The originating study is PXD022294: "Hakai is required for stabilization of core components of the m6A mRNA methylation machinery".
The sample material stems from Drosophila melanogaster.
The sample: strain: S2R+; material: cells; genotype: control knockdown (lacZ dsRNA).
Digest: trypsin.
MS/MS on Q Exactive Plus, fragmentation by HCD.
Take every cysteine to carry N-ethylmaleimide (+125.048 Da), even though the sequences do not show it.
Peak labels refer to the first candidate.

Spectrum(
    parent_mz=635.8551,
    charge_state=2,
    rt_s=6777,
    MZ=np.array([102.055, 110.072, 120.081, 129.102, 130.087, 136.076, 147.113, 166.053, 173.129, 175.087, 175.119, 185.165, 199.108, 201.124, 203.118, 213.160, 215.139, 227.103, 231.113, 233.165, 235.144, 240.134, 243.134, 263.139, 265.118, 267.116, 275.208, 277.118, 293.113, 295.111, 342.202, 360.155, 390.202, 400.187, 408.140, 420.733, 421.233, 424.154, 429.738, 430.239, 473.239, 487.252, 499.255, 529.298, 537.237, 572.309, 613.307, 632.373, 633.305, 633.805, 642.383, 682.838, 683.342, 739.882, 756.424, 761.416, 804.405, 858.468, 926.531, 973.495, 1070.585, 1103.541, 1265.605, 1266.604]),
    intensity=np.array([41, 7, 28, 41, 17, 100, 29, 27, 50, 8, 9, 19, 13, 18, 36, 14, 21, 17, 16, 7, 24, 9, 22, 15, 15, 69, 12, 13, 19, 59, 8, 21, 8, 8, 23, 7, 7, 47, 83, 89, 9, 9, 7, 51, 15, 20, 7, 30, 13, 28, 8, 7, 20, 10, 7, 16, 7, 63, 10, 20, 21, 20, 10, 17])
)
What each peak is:
| m/z | ion |
|---|---|
| 129.10 | y1-H2O |
| 130.09 | y1-NH3 |
| 147.11 | y1 |
| 173.13 | a2 |
| 201.12 | b2 |
| 240.13 | b3-H2O |
| 529.30 | y5 |
| 642.38 | y6 |
| 756.42 | y7 |
| 926.53 | y9 |
| 1070.59 | y11 |
Best match: SLGSGLNLPPTSK 90%
Modifications: none
Calculated monoisotopic mass: 1269.6929 Da
Precursor error: +2.2 ppm
Share of listed intensity explained: 17%
Bonds covered: 6 of 12
Source protein: E3 SUMO-protein ligase RanBP2 (Nup358, A0A0B4K7J2)
Location: 1927-1939
Probably mixed in: M[Oxidation]FEIVYEDPETQQKK, charge 3, m/z 634.30; its peaks: y2 275.21, b2 295.11, b3 424.15, b4 537.24, y5 632.37, y6 761.42, y7 858.47, y8 973.50, y10 1265.61